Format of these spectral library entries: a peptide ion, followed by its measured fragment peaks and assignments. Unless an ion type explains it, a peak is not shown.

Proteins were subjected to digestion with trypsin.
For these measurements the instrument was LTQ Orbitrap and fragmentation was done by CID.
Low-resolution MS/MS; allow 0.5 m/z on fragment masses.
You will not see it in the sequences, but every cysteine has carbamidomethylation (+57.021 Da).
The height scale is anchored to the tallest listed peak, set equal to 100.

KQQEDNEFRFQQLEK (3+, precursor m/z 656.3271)
240.2,5 (b2-NH3)
548.4,42 (y8^2+)
607.9,33 (b14^3+)
629.4,11 (b5)
645.3,23 (y5)
670.2,35 (y10^2+)
727.4,12 (y11^2+)
783.1,12 (y12-H2O^2+)
789.9,7 (b12^2+)
792.5,22 (y6)
846.6,15 (b13^2+)
855.8,23 (y13^2+)
872.3,10 (b7)
902.4,16 (b14-NH3^2+ or b14-H2O^2+)
911.4,100 (b14^2+)
920.3,35 (y14^2+)
Posterior probability: 99%

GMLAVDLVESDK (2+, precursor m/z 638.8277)
545.0,26 (y10^2+)
577.5,30 (y5)
700.2,100 (b7)
799.4,22 (b8)
805.6,24 (y7)
904.6,18 (y8)
Posterior probability: 98%